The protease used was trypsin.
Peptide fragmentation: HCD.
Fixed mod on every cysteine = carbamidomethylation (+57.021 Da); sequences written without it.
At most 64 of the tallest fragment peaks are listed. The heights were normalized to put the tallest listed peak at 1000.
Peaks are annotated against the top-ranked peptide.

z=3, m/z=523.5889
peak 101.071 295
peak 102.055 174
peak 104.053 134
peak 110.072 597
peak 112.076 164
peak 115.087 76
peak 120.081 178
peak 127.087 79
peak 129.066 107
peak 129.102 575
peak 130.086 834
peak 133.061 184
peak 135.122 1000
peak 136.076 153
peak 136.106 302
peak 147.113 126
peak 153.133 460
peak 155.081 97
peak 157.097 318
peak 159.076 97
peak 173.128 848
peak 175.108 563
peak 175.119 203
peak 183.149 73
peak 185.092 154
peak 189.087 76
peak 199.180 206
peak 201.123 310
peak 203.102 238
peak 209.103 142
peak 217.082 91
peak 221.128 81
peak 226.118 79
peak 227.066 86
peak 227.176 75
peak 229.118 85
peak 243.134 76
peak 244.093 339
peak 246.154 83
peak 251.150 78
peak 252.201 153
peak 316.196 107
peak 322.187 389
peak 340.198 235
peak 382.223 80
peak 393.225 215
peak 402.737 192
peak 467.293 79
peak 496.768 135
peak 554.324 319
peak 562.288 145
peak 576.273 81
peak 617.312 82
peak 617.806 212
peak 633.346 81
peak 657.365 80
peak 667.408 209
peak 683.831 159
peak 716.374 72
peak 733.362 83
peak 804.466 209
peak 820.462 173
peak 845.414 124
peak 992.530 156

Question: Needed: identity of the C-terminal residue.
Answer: K, that is, lysine.

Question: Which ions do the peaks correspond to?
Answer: {"135.122": "y1-H2O", "110.072": "Imm-H", "175.108": "a2", "153.133": "y1", "554.324": "y5", "136.106": "y1-NH3", "101.071": "Imm-Q", "203.102": "b2", "617.806": "y11-NH3++", "804.466": "y7", "667.408": "y6", "402.737": "y7++", "683.831": "y12++", "992.530": "y9", "185.092": "b2-H2O", "252.201": "y2", "562.288": "y10++", "496.768": "y9++", "104.053": "Imm-M", "617.312": "y11-H2O++", "467.293": "y4"}

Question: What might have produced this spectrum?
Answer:
1. TTDQMGMHISSQVK[Label:13C(6)]: 0.99

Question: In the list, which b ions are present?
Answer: b2.

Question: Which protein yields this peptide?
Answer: Titin (Ttn, A2ASS6), residues 780 to 793.

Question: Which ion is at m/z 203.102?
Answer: The signal at m/z 203.102 is annotated b2: the first 2 residues (TT), charge 1+.